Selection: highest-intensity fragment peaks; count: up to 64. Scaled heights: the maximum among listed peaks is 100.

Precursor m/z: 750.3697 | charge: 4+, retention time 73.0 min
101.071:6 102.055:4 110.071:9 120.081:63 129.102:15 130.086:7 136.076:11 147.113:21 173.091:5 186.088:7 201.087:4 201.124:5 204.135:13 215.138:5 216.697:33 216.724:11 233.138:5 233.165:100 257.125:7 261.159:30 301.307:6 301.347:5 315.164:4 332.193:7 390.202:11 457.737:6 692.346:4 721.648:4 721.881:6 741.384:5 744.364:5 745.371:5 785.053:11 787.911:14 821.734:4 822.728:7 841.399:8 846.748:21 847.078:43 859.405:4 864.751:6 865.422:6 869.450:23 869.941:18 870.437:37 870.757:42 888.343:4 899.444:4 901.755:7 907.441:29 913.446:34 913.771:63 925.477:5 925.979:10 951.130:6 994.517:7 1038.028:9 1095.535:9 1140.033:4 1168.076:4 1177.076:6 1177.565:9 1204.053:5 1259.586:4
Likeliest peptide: FIEAGQYN[Deamidated]SHLYGTSVQSVREVAEQGK
ID confidence: 95%
Formula: C131H200N36O45 | Precursor mass error: +1.0 ppm | Intensity explained: 63% | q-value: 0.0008 | Source protein: Disks large homolog 4 (Dlg4, Q62108) | Residues: 598-624 | Organism: Mus musculus | Observed mass: 2997.450 Da
Assignments: 233.165 is a(2); 120.081 is imm(F); 847.078 is b(23)³⁺ M+1; 870.437 is y(24)³⁺; 913.446 is y(25)³⁺; 261.159 is b(2); 869.450 is y(16)²⁺; 846.748 is b(23)³⁺; 147.113 is y(1); 129.102 is y(1)-H2O; 787.911 is y(15)²⁺; 204.135 is y(2); 785.053 is y(21)³⁺; 390.202 is b(3); 136.076 is imm(Y); 925.979 is y(17)²⁺; 1095.535 is y(20)²⁺; 1038.028 is y(19)²⁺; 110.071 is imm(H); 994.517 is y(18)²⁺; 130.086 is y(1)-NH3; 257.125 is internal AGQ; 332.193 is y(3); 186.088 is internal GQ; 101.071 is imm(Q); 951.130 is y(26)³⁺; 1177.076 is y(21)²⁺; 173.091 is internal EA-CO; 1168.076 is y(21)-H2O²⁺; 899.444 is y(8)-NH3; 102.055 is imm(E); 315.164 is y(3)-NH3; 692.346 is y(19)³⁺; 201.087 is internal EA

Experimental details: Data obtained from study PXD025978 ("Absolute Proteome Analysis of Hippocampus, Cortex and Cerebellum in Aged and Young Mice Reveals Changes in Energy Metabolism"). Sample from Mus musculus. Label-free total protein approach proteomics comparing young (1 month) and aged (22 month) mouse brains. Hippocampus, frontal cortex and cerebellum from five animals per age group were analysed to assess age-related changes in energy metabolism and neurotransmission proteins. Recorded for this sample: strain: C57BL/10J; extract: SDS lysate, MED FASP LysC and trypsin digest. Digested with trypsin. Mass spectrometer Q Exactive HF, fragmentation HCD.